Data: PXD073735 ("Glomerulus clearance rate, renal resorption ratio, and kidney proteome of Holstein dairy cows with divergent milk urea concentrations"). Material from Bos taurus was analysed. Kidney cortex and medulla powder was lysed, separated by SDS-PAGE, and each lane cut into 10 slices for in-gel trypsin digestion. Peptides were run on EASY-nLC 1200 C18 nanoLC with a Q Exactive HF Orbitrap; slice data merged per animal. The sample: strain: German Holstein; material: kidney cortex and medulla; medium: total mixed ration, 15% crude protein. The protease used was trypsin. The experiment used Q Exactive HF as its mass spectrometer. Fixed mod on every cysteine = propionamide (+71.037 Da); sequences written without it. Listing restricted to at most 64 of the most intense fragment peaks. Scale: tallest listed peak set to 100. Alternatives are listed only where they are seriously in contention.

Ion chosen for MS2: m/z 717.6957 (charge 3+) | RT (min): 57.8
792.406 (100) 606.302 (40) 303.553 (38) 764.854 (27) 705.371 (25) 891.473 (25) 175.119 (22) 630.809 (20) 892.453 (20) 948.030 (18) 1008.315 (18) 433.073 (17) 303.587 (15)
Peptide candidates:
* KLQDIINCNM(+15.99)VSVAQMTR (confidence 90%)
Calculated mass: 2150.0646 Da
Error: +0.3 ppm
Share of listed intensity explained: 60%
Bonds covered: 5 of 17
Neutral mass: 2150.065 Da
Annotated peaks: 175.119 -> y1 +R; 606.302 -> y5; 705.371 -> y6 +V; 792.406 -> y7 +S; 891.473 -> y8 +V; 630.809 -> b10++